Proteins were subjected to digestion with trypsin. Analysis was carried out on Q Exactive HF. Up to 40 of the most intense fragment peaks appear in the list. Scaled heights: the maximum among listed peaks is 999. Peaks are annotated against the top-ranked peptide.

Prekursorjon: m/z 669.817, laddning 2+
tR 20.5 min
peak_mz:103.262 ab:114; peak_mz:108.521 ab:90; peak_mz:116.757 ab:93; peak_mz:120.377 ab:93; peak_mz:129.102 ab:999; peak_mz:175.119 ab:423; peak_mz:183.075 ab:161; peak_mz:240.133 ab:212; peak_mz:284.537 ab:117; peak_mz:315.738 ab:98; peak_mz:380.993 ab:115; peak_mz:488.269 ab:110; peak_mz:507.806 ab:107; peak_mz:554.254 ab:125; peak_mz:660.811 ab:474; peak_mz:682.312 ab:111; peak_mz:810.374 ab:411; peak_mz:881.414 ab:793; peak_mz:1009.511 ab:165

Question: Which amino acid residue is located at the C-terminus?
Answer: Arginine, written R.

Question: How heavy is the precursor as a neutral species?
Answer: Computed: 1337.619 Da. Method: (m/z − 1.00728) × 2.

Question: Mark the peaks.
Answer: 175.119 -> y1+ | 554.254 -> y4+ | 682.312 -> y5+ | 810.374 -> y6+ | 881.414 -> y7+ | 1009.511 -> y8+ | 183.075 -> b2-H2O+ | 660.811 -> parent-H2O++

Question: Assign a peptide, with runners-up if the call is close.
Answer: EAEKAQQSYER
P(correct): 0.99

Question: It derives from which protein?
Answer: Formin-binding protein 1-like (FNBP1L, Q5T0N5), residues 146 to 156.